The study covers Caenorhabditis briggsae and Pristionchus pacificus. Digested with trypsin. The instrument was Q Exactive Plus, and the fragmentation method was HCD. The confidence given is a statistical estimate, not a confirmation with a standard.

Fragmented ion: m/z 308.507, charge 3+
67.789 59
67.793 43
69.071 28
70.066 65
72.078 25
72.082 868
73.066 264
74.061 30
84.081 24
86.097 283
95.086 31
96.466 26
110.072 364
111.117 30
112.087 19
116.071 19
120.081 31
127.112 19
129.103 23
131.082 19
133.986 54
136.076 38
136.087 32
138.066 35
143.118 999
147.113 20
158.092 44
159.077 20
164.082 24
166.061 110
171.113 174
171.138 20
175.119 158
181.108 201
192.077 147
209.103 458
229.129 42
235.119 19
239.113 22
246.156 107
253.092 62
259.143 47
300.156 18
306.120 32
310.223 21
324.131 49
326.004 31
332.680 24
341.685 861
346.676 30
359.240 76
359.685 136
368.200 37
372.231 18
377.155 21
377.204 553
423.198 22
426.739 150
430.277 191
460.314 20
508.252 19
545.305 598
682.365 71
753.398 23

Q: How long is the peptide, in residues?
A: 9 residues.

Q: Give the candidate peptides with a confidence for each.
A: AVAHDALAR (high, 99%)

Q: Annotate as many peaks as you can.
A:
y1+: 175.12
y2+: 246.16
y3+: 359.24
y4+: 430.28
y5+: 545.31
y6+: 682.37
y6++: 341.69
y7+: 753.40
y7++: 377.20
y8++: 426.74
b2+: 171.11
y1-NH3+: 158.09
y2-NH3+: 229.13
y6-H2O++: 332.68
y7-H2O++: 368.20
a2+: 143.12
int. AH-CO: 181.11
int. AH: 209.10
int. HD: 253.09
int. DAL: 300.16
int. AHD: 324.13
int. VAHD: 423.20
imm V: 72.08
imm L/I: 86.10
imm H: 110.07
imm R-NH3: 112.09

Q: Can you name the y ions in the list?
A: y1, y2, y3, y4, y5, y6, y7 and y8.

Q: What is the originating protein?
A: Uncharacterized protein (WBGene00304481, A0A8R1Z673, Pristionchus pacificus), residues 69 to 77.